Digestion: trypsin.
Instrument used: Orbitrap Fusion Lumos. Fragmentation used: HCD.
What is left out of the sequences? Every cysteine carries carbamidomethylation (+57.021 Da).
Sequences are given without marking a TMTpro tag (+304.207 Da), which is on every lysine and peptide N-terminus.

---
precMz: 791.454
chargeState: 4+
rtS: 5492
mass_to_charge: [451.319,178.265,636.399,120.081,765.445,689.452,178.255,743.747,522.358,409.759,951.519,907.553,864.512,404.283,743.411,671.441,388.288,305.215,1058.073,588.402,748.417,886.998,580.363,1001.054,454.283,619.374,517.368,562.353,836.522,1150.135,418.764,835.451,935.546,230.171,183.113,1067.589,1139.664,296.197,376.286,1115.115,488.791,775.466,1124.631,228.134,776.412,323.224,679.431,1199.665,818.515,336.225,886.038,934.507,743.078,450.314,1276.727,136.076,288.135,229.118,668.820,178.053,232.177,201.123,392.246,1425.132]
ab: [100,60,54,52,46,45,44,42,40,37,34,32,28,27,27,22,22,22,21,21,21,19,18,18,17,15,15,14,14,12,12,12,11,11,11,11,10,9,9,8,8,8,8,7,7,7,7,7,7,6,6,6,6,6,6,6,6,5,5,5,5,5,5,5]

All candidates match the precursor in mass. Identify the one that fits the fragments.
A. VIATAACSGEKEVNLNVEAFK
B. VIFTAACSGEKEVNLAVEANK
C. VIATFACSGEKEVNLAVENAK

Final answer: C, VIATFACSGEKEVNLAVENAK.

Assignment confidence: probable, 90%
Ion assignments: y1 at 451.319 | y2 at 522.358 | y3 at 636.399 | y4 at 765.445 | y5 at 864.512 | y6 at 935.546 | b1 at 404.283 | b2 at 517.368 | b3 at 588.402 | b4 at 689.452 | b5 at 836.522 | b6 at 907.553 | b7 at 1067.589 | b11++ at 886.998 | b12++ at 951.519 | b13++ at 1001.054 | b14++ at 1058.073 | b16++ at 1150.135 | b17++ at 1199.665 | y3-NH3 at 619.374 | y4-NH3 at 748.417 | b4-H2O at 671.441 | b5-H2O at 818.515 | a1 at 376.286 | internal EV-CO at 201.123 | internal NL at 228.134 | internal EV at 229.118 | internal EK at 562.353 | internal KEVN at 775.466 | imm. F at 120.081 | whole tag at 305.215